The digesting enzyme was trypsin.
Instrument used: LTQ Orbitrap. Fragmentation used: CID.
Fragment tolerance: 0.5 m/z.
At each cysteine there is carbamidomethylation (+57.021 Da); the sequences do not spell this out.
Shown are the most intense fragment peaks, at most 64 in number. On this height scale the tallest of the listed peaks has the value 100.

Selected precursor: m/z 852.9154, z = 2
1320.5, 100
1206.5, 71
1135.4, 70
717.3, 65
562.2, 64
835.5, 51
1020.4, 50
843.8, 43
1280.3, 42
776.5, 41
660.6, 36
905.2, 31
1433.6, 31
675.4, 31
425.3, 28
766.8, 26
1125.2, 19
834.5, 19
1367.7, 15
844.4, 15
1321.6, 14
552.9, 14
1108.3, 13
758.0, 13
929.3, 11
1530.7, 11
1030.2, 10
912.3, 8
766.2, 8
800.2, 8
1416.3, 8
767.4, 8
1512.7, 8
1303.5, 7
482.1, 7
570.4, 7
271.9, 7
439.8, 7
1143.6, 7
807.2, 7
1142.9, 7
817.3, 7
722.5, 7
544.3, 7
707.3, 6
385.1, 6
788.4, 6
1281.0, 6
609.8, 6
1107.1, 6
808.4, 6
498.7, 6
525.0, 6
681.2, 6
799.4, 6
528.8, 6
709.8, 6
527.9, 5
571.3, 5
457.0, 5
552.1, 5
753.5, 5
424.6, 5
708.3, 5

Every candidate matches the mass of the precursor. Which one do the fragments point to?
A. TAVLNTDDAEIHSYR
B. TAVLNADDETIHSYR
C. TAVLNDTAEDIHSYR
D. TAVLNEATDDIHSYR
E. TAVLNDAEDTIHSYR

Which one? B, TAVLNADDETIHSYR. Ion types: b and y; matched: 18 for A, 24 for B, 17 for C, 19 for D and 20 for E.

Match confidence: 99%
Ions assigned:
y3	425.3
y4	562.2
y5	675.4
y6	776.5
y7	905.2
y8	1020.4
y9	1135.4
y10	1206.5
y11	1320.5
y11 2+	660.6
y12	1433.6
y12 2+	717.3
y13 2+	766.8
b3	271.9
b4	385.1
b6	570.4
b8	800.2
b9	929.3
b10	1030.2
b11	1143.6
b13	1367.7
b14	1530.7
y4-H2O	544.3
y11-NH3	1303.5
y13-H2O 2+	758.0
b5-NH3	482.1
b9-NH3	912.3
b14-H2O	1512.7
parent-H2O 2+	843.8
y11 isotope	1321.6